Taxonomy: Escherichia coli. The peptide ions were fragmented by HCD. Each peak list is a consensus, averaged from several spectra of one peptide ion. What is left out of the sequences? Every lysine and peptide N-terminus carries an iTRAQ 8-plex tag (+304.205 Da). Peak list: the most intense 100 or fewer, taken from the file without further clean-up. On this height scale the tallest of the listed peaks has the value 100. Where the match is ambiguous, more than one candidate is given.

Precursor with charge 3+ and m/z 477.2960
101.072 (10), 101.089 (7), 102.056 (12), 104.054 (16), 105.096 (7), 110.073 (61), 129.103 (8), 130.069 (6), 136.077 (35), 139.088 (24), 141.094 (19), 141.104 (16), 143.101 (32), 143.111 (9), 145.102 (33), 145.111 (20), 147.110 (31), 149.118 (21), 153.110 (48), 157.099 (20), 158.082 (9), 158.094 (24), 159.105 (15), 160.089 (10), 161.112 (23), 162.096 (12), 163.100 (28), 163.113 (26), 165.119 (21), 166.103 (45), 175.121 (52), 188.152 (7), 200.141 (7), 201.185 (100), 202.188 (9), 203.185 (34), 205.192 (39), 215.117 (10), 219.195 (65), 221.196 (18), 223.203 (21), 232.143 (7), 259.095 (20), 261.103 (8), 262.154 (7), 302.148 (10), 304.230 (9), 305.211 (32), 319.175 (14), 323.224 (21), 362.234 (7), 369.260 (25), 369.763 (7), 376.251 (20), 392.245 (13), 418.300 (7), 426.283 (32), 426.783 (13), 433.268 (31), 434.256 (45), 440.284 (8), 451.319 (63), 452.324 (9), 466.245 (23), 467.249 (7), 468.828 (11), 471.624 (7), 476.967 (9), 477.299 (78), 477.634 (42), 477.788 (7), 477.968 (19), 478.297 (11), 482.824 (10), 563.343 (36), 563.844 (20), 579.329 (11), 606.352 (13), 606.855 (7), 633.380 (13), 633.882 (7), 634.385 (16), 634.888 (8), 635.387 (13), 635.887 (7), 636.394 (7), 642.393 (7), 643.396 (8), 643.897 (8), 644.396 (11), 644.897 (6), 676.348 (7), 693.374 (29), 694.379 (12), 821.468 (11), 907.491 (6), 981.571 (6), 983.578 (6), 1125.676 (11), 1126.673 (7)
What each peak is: y1-NH3 158.094, y3^2 160.089, y1 175.121, y2-NH3 215.117, y2 232.143, y3-NH3 302.148, whole tag 305.211, y3 319.175, b1^2 369.260, b1^2 iso1 369.763, b2^2 426.283, b2^2 iso1 426.783, y4 466.245, y4 iso1 467.249, parent-NH3^3 471.624, parent^3 477.299, parent^3 iso1 477.634, parent^3 iso2 477.968, parent^3 iso3 478.297, b3^2 482.824, y5 579.329, y6-NH3 676.348, y6 693.374, y6 iso1 694.379
Leading candidate: KNIFSGR, 99%
PTMs: only the fixed ones | Molecular formula: C50[13C]14H108N18[15N]2O16 | Theoretical neutral mass: 1428.8663 Da | Intensity explained: 25% | Bond coverage: 6 of 6 | From protein: Aconitate hydratase B (acnB, P36683) | Protein positions: 571-577 | Taxon: Escherichia coli | Order taken from the database: none